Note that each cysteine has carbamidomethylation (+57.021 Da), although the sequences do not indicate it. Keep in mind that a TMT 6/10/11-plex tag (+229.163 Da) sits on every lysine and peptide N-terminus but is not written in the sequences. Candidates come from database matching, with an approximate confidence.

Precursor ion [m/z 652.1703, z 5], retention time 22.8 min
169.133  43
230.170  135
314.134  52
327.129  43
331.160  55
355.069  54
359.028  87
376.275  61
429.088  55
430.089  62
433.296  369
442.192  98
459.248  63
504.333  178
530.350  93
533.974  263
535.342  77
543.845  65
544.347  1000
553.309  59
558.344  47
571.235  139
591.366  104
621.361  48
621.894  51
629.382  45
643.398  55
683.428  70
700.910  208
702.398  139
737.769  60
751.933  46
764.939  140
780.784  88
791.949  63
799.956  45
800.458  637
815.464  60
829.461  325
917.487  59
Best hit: AVGTATKPTDQEPVKEPNDSAGK
Probability correct: 0.99
Mods: only the fixed ones
Elemental formula: C130[13C]16H242N32[15N]4O46
Share of listed intensity explained: 88%
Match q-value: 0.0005
Organism: Oceanidesulfovibrio marinus
Assigned peaks:
376.275  y1
433.296  y2
504.333  y3
591.366  y4
917.487  y7
459.248  y7^2
702.398  y9^2
751.933  y10^2
800.458  y11^2
533.974  y11^3
558.344  b4
629.382  b5
544.347  b7^2
643.398  b9^2
700.910  b10^2
764.939  b11^2
829.461  b12^2
737.769  b15^3
780.784  b16^3
791.949  y11-NH3^2
535.342  b7-H2O^2
530.350  a4
314.134  int PTD
327.129  int PND
331.160  int GTAT
442.192  int PTDQ
571.235  int PTDQE
683.428  int EPVK
230.170  whole tag

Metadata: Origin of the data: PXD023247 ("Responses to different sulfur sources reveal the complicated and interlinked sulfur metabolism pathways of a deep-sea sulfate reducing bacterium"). The biological material was derived from Oceanidesulfovibrio marinus. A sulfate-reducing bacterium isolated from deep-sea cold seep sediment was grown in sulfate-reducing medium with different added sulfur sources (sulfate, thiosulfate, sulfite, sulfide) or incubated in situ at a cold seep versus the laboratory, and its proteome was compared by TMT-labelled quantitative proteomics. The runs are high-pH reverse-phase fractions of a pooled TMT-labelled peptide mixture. Experimental condition: run type: fraction series; strain: CS1; material: cells. The enzyme used for digestion was trypsin. MS/MS on Q Exactive Plus, fragmentation by HCD.